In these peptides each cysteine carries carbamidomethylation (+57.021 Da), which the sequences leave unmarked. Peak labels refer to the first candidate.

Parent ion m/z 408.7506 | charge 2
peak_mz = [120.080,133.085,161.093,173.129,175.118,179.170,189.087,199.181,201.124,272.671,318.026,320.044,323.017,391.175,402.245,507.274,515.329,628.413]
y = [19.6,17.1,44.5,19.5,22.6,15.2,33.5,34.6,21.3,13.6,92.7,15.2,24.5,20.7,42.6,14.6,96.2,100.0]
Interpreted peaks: 175.118 is y1; 402.245 is y3; 515.329 is y4; 628.413 is y5; 189.087 is b2; 161.093 is a2; 173.129 is SL-CO internal; 201.124 is SL internal
First choice: TSLLQVR - fairly confident, 95%
Explained intensity: 59%
Cleavages seen: 4 of 6
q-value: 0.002
Organism: Homo sapiens
Peptide ends: one end was not made by the enzyme
Order not fixed by the main ion series: T1-S2, Q5-V6

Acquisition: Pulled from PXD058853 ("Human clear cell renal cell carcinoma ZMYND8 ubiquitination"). The sample was sourced from Homo sapiens. Sample conditions: strain: HEK293T; material: cell lysate immunoprecipitate; genotype: overexpression of tagged ZMYND8, ubiquitin and SPOP. The digesting enzyme was trypsin. Recorded on LTQ Orbitrap Elite. Fragments with a clear isotope pattern were recalculated as singly charged ions.